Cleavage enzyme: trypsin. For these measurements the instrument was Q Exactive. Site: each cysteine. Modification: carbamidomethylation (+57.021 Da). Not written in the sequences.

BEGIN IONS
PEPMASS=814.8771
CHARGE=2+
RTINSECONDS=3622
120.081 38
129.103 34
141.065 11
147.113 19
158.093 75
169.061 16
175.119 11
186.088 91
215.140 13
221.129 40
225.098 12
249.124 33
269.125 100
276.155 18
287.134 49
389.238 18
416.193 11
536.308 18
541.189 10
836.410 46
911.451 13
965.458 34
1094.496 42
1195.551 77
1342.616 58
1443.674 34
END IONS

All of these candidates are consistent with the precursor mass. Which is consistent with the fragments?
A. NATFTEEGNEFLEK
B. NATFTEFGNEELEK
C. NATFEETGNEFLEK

A. In terms of matched b and y ions, the counts are 12 for A, 10 for B and 10 for C.

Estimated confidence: very strong, 99%
Fragment matches: 147.113 = y(1), 276.155 = y(2), 389.238 = y(3), 536.308 = y(4), 836.410 = y(7), 965.458 = y(8), 1094.496 = y(9), 1195.551 = y(10), 1342.616 = y(11), 1443.674 = y(12), 186.088 = b(2), 287.134 = b(3), 129.103 = y(1)-H2O, 169.061 = b(2)-NH3, 269.125 = b(3)-H2O, 416.193 = b(4)-H2O, 158.093 = a(2), 221.129 = int TF-CO, 249.124 = int TF, 120.081 = Imm-F